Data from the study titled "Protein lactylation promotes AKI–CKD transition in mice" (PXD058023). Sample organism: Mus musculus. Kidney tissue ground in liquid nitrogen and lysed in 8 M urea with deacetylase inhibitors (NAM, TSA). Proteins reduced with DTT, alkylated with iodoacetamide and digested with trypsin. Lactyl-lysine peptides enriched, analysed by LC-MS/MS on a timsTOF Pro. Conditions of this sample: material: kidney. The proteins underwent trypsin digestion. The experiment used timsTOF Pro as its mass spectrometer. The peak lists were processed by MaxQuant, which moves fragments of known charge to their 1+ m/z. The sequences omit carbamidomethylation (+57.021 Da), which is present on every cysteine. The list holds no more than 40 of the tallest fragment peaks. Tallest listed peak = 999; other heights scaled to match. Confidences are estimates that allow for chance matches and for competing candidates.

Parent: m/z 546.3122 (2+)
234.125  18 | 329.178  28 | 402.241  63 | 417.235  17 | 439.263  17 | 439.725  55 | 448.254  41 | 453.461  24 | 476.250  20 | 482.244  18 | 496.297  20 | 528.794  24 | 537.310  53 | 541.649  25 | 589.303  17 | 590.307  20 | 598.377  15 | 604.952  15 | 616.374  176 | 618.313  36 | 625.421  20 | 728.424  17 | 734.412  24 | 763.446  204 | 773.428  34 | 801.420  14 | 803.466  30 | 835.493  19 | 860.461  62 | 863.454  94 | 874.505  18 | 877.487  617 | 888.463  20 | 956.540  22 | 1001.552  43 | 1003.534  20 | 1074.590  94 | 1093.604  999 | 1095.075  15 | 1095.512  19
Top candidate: TLNFK(hib)INR [probable]
PTMs: hydroxyisobutyrylation on K5; Chemical formula: C49H82N14O14; Monoisotopic mass: 1090.6135 Da; Precursor error: -3.3 ppm; Explained intensity: 42%; Backbone bonds with an ion: 5 of 7; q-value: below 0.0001; Protein match: Probable arginine--tRNA ligase, mitochondrial (Rars2, Q3U186); Position in protein: 87-94; Residues whose order the peaks leave open: T1-L2, N7-R8
What each peak is:
234.125  18 <none> | 329.178  28 <b3> | 402.241  63 <y3> | 417.235  17 <none> | 439.263  17 <none> | 439.725  55 <none> | 448.254  41 <a4> | 453.461  24 <none> | 476.250  20 <b4> | 482.244  18 <none> | 496.297  20 <none> | 528.794  24 <none> | 537.310  53 <parent-H2O(2+)> | 541.649  25 <none> | 589.303  17 <none> | 590.307  20 <none> | 598.377  15 <none> | 604.952  15 <none> | 616.374  176 <y4> | 618.313  36 <none> | 625.421  20 <none> | 728.424  17 <none> | 734.412  24 <none> | 763.446  204 <y5> | 773.428  34 <none> | 801.420  14 <none> | 803.466  30 <b6> | 835.493  19 <none> | 860.461  62 <y6-NH3> | 863.454  94 <none> | 874.505  18 <none> | 877.487  617 <y6> | 888.463  20 <none> | 956.540  22 <none> | 1001.552  43 <none> | 1003.534  20 <none> | 1074.590  94 <none> | 1093.604  999 <none> | 1095.075  15 <none> | 1095.512  19 <none>